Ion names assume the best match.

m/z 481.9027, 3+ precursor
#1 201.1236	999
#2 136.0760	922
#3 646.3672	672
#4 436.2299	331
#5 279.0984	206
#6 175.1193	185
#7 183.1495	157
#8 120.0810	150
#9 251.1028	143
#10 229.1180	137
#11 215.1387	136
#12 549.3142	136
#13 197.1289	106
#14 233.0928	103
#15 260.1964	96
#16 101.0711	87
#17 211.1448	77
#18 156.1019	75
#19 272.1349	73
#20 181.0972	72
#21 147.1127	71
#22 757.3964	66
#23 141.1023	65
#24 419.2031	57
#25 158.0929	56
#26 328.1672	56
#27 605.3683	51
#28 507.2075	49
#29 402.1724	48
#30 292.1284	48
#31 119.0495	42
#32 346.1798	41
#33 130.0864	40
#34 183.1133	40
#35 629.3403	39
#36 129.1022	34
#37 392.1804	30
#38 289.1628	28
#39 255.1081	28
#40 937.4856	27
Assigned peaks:
m/z 175.1193: y1+
m/z 289.1628: y2+
m/z 436.2299: y3+
m/z 549.3142: y4+
m/z 646.3672: y5+
m/z 937.4856: y7+
m/z 229.1180: b2+
m/z 392.1804: b3+
m/z 507.2075: b4+
m/z 158.0929: y1-NH3+
m/z 272.1349: y2-NH3+
m/z 419.2031: y3-NH3+
m/z 629.3403: y5-NH3+
m/z 757.3964: y6-NH3+
m/z 201.1236: a2+
m/z 183.1495: int(PI-CO)
m/z 211.1448: int(PI)
m/z 251.1028: int(YD-CO)
m/z 279.0984: int(YD)
m/z 292.1284: int(YQ)
m/z 101.0711: immonium Q
m/z 120.0810: immonium F
m/z 136.0760: immonium Y
Rank 1: DIYDYQPIFNR
Match probability: 99%
Share of listed intensity explained: 81% | Bonds covered: 8 of 10 | Protein: Glycine reductase complex proprotein (TPE_0063, S6A2E9) | Protein positions: 180-190 | Residues whose order the peaks leave open: D1-I2, Y5-Q6

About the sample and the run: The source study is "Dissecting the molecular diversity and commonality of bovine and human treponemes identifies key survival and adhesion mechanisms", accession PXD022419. The sample: organism: Treponema pedis; material: cell pellet. Digestion: trypsin. MS used: Q Exactive.